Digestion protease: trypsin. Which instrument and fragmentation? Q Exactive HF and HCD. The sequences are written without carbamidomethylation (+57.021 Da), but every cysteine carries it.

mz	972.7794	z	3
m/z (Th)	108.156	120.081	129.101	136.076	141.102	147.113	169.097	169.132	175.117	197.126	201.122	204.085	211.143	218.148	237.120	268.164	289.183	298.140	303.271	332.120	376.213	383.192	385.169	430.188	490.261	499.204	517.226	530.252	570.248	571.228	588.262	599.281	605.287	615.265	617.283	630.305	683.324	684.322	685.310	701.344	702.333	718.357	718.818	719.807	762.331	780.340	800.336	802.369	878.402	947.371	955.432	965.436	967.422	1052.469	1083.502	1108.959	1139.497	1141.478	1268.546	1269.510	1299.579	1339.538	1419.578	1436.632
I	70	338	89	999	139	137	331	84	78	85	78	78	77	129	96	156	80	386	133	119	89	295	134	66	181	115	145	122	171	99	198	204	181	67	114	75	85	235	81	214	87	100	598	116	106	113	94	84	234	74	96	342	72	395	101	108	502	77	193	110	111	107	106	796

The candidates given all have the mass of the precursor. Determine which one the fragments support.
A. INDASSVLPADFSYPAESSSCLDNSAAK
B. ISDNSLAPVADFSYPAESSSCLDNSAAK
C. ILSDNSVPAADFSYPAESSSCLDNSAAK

Choose B, ISDNSLAPVADFSYPAESSSCLDNSAAK. How many b and y ions does each candidate match? 16 for A, 20 for B and 16 for C.

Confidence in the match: 99%
Labelled peaks:
- y(1), 147.113
- y(2), 218.148
- y(3), 289.183
- y(4), 376.213
- y(5), 490.261
- y(6), 605.287
- y(8), 878.402
- y(9), 965.436
- y(10), 1052.469
- y(11), 1139.497
- y(11)^2, 570.248
- y(12), 1268.546
- y(14), 1436.632
- y(14)^2, 718.818
- y(15)^2, 800.336
- b(2), 201.122
- b(4), 430.188
- b(5), 517.226
- b(6), 630.305
- b(7), 701.344
- y(1)-H2O, 129.101
- y(5)-NH3^2, 237.120
- y(6)-NH3, 588.262
- y(14)-NH3, 1419.578
- b(3)-H2O, 298.140
- b(7)-H2O, 683.324
- b(7)-NH3, 684.322
- internal-AP-CO, 141.102
- internal-AP, 169.097
- internal-PV-CO, 169.132
- internal-PV, 197.126
- internal-APV, 268.164
- internal-PVAD, 383.192
- internal-PAES, 385.169
- immonium F, 120.081
- immonium Y, 136.076